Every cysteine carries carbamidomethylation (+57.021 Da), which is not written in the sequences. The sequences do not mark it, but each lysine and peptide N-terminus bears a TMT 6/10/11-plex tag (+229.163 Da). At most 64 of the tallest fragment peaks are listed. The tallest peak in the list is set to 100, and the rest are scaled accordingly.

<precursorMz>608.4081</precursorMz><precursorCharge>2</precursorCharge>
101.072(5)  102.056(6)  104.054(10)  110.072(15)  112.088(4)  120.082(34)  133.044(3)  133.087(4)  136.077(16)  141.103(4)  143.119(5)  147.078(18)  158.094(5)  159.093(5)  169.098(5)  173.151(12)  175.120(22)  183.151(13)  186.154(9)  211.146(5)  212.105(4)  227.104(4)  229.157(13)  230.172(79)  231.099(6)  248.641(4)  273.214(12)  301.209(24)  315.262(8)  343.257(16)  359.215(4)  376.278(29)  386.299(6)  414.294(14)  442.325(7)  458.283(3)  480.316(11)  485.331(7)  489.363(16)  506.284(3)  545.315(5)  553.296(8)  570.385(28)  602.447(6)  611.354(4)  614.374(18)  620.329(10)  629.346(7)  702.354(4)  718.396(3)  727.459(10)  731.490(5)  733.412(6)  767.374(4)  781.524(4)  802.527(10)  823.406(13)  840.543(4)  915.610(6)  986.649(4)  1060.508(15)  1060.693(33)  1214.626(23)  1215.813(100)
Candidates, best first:
- AIAEILK	high, 95%
PTMs: only the fixed ones
Theoretical neutral mass: 1214.8004 Da
Precursor error: +1.0 ppm
Explained intensity: 44%
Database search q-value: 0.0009
Precursor neutral mass: 1214.802 Da
Cleavage: one end was not made by the enzyme
Annotated peaks:
immonium E: 102.056
intact tag: 230.172
a1: 273.214
b1: 301.209
y1: 376.278
a2: 386.299
b2: 414.294
b3: 485.331
y2: 489.363
y3: 602.447
b4: 614.374
b5: 727.459
y4: 731.490
y5: 802.527
b6: 840.543
y6: 915.610
precursor: 1215.813

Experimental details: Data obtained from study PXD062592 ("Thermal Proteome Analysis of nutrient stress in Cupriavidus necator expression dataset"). The sample was obtained from Cupriavidus necator H16. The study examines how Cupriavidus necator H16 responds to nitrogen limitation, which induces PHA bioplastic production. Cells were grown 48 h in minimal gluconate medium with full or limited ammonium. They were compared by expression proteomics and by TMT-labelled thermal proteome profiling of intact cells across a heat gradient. Enzyme used for proteolysis: trypsin. Which instrument? Q Exactive. Fragment m/z values are singly charged equivalents where a charge could be assigned, and as recorded otherwise.